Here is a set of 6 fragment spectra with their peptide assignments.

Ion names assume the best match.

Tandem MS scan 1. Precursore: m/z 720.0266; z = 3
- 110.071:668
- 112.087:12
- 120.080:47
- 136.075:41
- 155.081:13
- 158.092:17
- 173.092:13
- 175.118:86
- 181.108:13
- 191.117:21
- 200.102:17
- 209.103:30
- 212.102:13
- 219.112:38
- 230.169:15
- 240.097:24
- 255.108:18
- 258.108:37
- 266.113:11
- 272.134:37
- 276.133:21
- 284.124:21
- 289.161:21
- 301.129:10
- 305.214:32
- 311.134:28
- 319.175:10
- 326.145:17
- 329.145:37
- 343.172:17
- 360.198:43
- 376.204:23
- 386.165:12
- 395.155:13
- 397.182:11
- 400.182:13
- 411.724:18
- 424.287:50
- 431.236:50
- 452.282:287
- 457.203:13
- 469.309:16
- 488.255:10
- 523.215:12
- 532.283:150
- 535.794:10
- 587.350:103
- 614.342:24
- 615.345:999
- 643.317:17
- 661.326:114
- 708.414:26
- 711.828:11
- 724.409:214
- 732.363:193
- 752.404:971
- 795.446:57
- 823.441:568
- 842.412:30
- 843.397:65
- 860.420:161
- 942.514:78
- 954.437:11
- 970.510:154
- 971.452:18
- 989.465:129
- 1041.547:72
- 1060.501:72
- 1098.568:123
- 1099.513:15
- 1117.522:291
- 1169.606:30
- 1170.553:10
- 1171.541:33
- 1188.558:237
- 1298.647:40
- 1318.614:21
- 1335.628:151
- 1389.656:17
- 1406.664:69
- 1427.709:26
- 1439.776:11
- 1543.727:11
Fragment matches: 175.118 y1 +R, 289.161 y2 +N, 360.198 y3 +A, 431.236 y4 +A, 532.283 y5 +T, 661.326 y6 +E, 732.363 y7 +A, 860.420 y8 +Q, 989.465 y9 +E, 1060.501 y10 +A, 1117.522 y11 +G, 1188.558 y12 +A, 1335.628 y13 +F, 1406.664 y14 +A, 1543.727 y15 +H, 452.282 b1 +[TMTpro]-F, 615.345 b2 +Y, 752.404 b3 +H, 823.441 b4 +A, 970.510 b5 +F, 1041.547 b6 +A, 1098.568 b7 +G, 1169.606 b8 +A, 1298.647 b9 +E, 158.092 y1-NH3, 272.134 y2-NH3, 343.172 y3-NH3, 643.317 y6-H2O, 842.412 y8-H2O, 843.397 y8-NH3, 971.452 y9-H2O, 1099.513 y11-H2O, 1170.553 y12-H2O, 1171.541 y12-NH3, 424.287 a1, 587.350 a2, 724.409 a3, 795.446 a4, 942.514 a5, 155.081 TA-H2O internal, 173.092 TA internal, 181.108 HA-CO internal, 191.117 AF-CO internal, 200.102 QA internal, 209.103 HA internal, 219.112 AF internal, 240.097 EQ-H2O internal, 258.108 EQ internal, 276.133 FAG internal, 301.129 YH internal, 311.134 AEQ-H2O internal, 329.145 AEQ internal, 386.165 GAEQ internal, 400.182 AEQA internal, 110.071 imm(H), 112.087 imm(R-NH3), 120.080 imm(F), 136.075 imm(Y), 305.214 cleaved tag
Potential peptides:
#1 [TMTpro]-FYHAFAGAEQAETAANR (confident)

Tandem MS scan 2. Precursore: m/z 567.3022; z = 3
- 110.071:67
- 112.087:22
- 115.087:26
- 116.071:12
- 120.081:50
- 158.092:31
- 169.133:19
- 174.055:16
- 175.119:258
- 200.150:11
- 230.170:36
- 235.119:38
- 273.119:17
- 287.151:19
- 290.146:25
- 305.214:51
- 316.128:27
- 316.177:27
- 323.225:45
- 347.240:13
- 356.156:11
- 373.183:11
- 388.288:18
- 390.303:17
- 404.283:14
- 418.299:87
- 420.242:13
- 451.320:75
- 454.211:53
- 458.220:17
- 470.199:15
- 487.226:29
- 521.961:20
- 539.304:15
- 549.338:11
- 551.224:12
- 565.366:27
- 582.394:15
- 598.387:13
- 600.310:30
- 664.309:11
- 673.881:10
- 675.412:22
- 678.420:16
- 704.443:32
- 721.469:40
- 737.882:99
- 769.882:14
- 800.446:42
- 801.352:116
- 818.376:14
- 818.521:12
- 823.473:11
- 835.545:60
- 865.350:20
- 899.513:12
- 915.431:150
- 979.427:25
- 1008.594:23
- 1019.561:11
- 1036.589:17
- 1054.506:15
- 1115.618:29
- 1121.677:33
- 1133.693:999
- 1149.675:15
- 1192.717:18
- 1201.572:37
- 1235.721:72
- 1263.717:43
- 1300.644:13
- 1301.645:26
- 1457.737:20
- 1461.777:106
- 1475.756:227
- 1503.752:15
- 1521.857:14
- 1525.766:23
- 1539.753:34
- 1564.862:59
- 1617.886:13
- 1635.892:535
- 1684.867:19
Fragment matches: 175.119 y1 +R, 290.146 y2 +D, 551.224 y4 +NM[Oxidation], 664.309 y5 +L, 979.427 y7 +PW[Dioxidation], 418.299 b1 +[TMTpro]-L, 565.366 b2 +F, 721.469 b3 +R, 818.521 b4 +P, 1036.589 b5 +W[Dioxidation], 1149.675 b6 +L, 1263.717 b7 +N, 1525.766 b9 +M[Oxidation]D, 158.092 y1-NH3, 273.119 y2-NH3, 373.183 y3-CH4SO, 487.226 y4-CH4SO, 600.310 y5-CH4SO, 818.376 y6-CH4SO, 865.350 y6-NH3, 915.431 y7-CH4SO, 704.443 b3-NH3, 1019.561 b5-NH3, 1461.777 b9-CH4SO, 390.303 a1, 1008.594 a5, 1121.677 a6, 1235.721 a7, 112.087 imm(R-NH3), 120.081 imm(F), 305.214 cleaved tag
Potential peptides:
#1 [TMTpro]-LFRPW[Dioxidation]LNM[Oxidation]DR (probable)

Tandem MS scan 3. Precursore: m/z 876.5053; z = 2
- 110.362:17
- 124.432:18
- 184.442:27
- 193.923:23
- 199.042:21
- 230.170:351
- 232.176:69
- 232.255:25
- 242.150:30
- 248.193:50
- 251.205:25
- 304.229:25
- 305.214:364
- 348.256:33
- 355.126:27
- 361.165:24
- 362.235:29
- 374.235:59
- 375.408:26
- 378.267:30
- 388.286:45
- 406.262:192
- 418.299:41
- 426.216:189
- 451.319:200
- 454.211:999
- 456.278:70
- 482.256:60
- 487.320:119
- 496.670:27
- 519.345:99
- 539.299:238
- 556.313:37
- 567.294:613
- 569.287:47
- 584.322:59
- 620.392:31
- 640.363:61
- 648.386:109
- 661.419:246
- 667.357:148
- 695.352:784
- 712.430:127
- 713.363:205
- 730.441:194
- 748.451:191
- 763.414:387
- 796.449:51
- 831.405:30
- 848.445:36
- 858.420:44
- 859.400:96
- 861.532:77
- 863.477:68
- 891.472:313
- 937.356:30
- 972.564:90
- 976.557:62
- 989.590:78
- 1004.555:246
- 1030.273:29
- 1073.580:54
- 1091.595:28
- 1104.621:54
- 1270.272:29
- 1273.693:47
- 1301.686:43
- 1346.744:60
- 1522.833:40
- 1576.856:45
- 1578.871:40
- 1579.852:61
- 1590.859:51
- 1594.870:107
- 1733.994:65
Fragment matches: 451.319 y1 +K[TMTpro], 661.419 y3 +E[Dehydrated]V, 748.451 y4 +S, 861.532 y5 +L, 989.590 y6 +Q, 1104.621 y7 +D, 1346.744 y9 +LE, 406.262 b1 +[TMTpro]-T, 519.345 b2 +L, 648.386 b3 +E, 763.414 b4 +D, 891.472 b5 +Q, 1004.555 b6 +L, 1091.595 b7 +S, 1301.686 b9 +E[Dehydrated]V, 730.441 y4-H2O, 972.564 y6-NH3, 1073.580 b7-H2O, 378.267 a1, 620.392 a3, 863.477 a5, 976.557 a6, 1273.693 a9, 305.214 cleaved tag
Potential peptides:
#1 [TMTpro]-TLEDQLSE[Dehydrated]VK[TMTpro] (probable)

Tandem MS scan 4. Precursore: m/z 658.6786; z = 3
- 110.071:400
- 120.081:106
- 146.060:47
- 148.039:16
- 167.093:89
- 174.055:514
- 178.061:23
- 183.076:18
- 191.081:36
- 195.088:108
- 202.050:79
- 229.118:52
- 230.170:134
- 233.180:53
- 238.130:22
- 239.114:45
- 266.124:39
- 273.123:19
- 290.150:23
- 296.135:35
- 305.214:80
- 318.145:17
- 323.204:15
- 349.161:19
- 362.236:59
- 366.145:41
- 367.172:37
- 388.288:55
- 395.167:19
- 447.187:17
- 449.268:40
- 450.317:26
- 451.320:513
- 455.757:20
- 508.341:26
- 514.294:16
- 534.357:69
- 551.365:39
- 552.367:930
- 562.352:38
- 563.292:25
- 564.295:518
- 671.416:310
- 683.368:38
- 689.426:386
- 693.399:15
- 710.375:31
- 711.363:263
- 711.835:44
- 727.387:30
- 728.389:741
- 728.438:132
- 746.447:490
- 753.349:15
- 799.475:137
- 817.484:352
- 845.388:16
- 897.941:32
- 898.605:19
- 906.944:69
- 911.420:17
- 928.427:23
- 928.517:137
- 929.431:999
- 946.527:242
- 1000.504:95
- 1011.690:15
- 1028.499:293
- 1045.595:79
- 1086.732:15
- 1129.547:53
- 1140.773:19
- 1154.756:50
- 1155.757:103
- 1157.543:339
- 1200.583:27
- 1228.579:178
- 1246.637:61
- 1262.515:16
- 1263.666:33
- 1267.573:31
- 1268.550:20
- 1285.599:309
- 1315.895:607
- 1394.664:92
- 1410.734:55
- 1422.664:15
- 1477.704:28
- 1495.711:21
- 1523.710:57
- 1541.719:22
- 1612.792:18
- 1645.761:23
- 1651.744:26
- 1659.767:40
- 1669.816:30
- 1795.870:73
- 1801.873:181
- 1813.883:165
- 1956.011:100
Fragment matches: 451.320 y1 +K[TMTpro], 552.367 y2 +T, 689.426 y3 +H, 746.447 y4 +G, 817.484 y5 +A, 946.527 y6 +E, 1045.595 y7 +V, 1263.666 y8 +W[Dioxidation], 1410.734 y9 +F, 1612.792 y11 +SD, 362.236 b1 +[TMTpro]-G, 449.268 b2 +S, 564.295 b3 +D, 711.363 b4 +F, 929.431 b5 +W[Dioxidation], 1028.499 b6 +V, 1157.543 b7 +E, 1228.579 b8 +A, 1285.599 b9 +G, 1422.664 b10 +H, 711.835 b10++, 1523.710 b11 +T, 534.357 y2-H2O, 671.416 y3-H2O, 728.438 y4-H2O, 799.475 y5-H2O, 928.517 y6-H2O, 514.294 y7-H2O++, 1246.637 y8-NH3, 911.420 b5-H2O, 753.349 b11-H2O++, 683.368 a4, 1000.504 a6, 1129.547 a7, 1200.583 a8, 1394.664 a10, 1495.711 a11, 167.093 GH-CO internal, 195.088 GH internal, 229.118 VE internal, 239.114 HT internal, 266.124 AGH internal, 290.150 W[Dioxidation]V-CO internal, 296.135 GHT internal, 318.145 W[Dioxidation]V internal, 366.145 FW[Dioxidation] internal, 367.172 AGHT internal, 395.167 EAGH internal, 447.187 W[Dioxidation]VE internal, 110.071 imm(H), 120.081 imm(F), 305.214 cleaved tag
Potential peptides:
#1 [TMTpro]-GSDFW[Dioxidation]VEAGHTK[TMTpro] (probable)

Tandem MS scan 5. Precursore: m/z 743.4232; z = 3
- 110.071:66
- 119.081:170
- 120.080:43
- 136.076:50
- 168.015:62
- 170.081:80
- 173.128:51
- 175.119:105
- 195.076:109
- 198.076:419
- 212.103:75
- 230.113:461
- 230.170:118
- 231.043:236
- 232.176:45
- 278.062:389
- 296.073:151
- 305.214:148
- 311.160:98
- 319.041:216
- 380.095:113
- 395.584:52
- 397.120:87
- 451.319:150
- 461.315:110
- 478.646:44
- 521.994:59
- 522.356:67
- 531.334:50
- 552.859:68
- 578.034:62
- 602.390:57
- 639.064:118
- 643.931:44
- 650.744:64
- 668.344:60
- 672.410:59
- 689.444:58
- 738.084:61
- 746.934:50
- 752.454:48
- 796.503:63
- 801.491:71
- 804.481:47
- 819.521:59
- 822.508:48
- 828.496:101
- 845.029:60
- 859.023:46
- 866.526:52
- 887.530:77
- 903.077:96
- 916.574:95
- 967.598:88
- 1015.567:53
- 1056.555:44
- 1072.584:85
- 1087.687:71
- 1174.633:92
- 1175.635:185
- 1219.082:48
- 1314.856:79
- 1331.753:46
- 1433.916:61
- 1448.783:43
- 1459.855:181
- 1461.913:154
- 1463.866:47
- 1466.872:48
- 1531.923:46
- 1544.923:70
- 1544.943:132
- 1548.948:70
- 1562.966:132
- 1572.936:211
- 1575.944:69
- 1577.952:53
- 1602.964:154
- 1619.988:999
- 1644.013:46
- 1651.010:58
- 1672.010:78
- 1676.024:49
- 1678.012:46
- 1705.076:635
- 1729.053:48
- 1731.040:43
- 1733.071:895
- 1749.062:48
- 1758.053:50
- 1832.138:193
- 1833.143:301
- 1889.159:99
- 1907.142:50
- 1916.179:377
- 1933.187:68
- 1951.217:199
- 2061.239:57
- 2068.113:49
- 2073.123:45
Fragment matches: 168.015 y1 +C[+45.9877], 296.073 y2 +Q, 397.120 y3 +T, 461.315 b1 +[+304.2071]-R, 672.410 b3 +PN, 552.859 b4++ +K[+304.2071], 1314.856 b6 +PL, 1461.913 b7 +F, 1562.966 b8 +T, 1619.988 b9 +G, 1733.071 b10 +L, 1832.138 b11 +V, 916.574 b11++, 1933.187 b12 +T, 2061.239 b13 +Q, 278.062 y2-H2O, 380.095 y3-NH3, 1087.687 b4-NH3, 1544.943 b8-H2O, 1602.964 b9-NH3, 801.491 b9-H2O++, 1433.916 a7, 1705.076 a10, 120.080 imm(F), 305.214 cleaved tag, 1833.143 b11 isotope
Potential peptides:
#1 [+304.2071]-RPNK[+304.2071]PLFTGLVTQC[+45.9877] (probable)

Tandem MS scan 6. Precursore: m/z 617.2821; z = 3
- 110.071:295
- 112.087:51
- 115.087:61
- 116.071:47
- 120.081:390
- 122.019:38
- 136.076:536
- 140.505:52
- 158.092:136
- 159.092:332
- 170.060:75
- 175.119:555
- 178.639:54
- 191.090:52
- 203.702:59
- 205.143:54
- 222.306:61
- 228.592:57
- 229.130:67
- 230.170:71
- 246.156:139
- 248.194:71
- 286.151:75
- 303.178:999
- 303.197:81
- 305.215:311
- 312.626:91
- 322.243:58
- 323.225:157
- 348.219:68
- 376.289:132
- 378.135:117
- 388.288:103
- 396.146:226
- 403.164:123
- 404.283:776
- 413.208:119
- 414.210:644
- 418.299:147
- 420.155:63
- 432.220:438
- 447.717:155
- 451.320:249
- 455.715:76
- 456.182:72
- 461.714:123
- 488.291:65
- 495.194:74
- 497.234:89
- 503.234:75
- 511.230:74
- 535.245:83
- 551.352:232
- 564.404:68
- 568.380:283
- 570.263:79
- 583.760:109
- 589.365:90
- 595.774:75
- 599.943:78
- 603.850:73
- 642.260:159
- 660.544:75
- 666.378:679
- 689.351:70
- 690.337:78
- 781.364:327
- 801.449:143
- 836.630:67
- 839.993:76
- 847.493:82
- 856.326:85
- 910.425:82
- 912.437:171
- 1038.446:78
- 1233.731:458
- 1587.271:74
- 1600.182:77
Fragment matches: 175.119 y1 +R, 246.156 y2 +A, 303.178 y3 +G, 456.182 y4 +E[Cation:Al], 228.592 y4++, 642.260 y5 +W, 403.164 y6++ +Y, 404.283 b1 +[TMTpro]-V, 551.352 b2 +F, 666.378 b3 +D, 158.092 y1-NH3, 229.130 y2-NH3, 286.151 y3-NH3, 312.626 y5-H2O++, 376.289 a1, 112.087 imm(R-NH3), 120.081 imm(F), 136.076 imm(Y), 159.092 imm(W), 305.215 cleaved tag
Potential peptides:
#1 [TMTpro]-VFDYSEYWEGAR plus an aluminium ion in place of three protons (+23.958 Da), site not determined (probable)

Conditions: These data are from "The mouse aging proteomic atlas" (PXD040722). This sample is of Mus musculus origin. The peptides come from proteins digested with trypsin. MS instrument: Orbitrap Fusion Lumos.